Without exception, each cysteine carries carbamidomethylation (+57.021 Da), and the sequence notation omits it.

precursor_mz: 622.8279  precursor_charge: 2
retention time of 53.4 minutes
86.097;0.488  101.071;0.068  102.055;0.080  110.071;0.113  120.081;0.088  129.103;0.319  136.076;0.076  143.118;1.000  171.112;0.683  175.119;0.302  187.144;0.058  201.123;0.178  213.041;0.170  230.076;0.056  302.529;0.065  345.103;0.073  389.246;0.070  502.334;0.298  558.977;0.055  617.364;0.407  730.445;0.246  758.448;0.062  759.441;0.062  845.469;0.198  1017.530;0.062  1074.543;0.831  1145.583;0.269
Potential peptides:
  VAGGDDIDLTIR [99%]
Precursor error: +0.3 ppm
Observed mass: 1243.641 Da
Residues whose order the peaks leave open: G4-D5, T10-I11
Peak identities: 175.119 y1 +R | 389.246 y3 +TI | 502.334 y4 +L | 617.364 y5 +D | 730.445 y6 +I | 845.469 y7 +D | 1017.530 y9 +GD | 1074.543 y10 +G | 1145.583 y11 +A | 171.112 b2 +VA | 143.118 a2 | 230.076 internal GGD | 345.103 internal GGDD | 86.097 L/I immonium

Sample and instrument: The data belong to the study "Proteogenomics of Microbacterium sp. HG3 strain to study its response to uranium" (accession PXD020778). Sample species: Microbacterium sp. Recorded for this sample: strain: HG3. Protease: trypsin. Tandem mass spectra were obtained on Q Exactive HF.